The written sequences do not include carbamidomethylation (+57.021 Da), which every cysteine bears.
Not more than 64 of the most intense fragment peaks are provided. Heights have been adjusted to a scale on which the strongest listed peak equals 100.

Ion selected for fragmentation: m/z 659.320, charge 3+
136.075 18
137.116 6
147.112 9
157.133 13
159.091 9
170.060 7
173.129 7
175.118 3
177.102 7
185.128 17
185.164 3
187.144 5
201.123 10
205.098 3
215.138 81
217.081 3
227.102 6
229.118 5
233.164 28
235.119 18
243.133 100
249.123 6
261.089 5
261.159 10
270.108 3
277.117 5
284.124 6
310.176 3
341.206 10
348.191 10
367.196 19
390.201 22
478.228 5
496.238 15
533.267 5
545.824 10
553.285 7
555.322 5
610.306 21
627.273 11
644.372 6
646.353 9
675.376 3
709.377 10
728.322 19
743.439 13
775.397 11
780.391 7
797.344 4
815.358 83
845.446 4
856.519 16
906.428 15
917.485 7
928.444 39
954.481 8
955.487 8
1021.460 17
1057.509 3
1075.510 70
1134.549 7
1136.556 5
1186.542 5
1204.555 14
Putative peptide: (ac)-TNTDGKIEFISTMEGYK (0.90)
Modified residues: acetylation on the N-terminus; Calculated monoisotopic mass: 1974.9245 Da; Cleavages seen: 10 of 16; From protein: Gamma-glutamyl hydrolase (GGH, Q92820); Taxon: Homo sapiens; Observed mass: 1974.938 Da
Labelled peaks: [(136.075, "immonium Y"), (147.112, "y1"), (310.176, "y2"), (348.191, "int. FIS"), (367.196, "y3"), (390.201, "int. IEF"), (478.228, "y4-H2O"), (496.238, "y4"), (627.273, "y5"), (728.322, "y6"), (797.344, "y7-H2O"), (815.358, "y7"), (928.444, "y8"), (1057.509, "y9-H2O"), (1075.510, "y9"), (1186.542, "y10-H2O"), (1204.555, "y10")]

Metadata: The biological material was derived from Homo sapiens. Sample details: material: eutopic endometrial stromal cells; method: SILAC spike-in standard, Q Exactive LC-MS/MS. These are HCD spectra.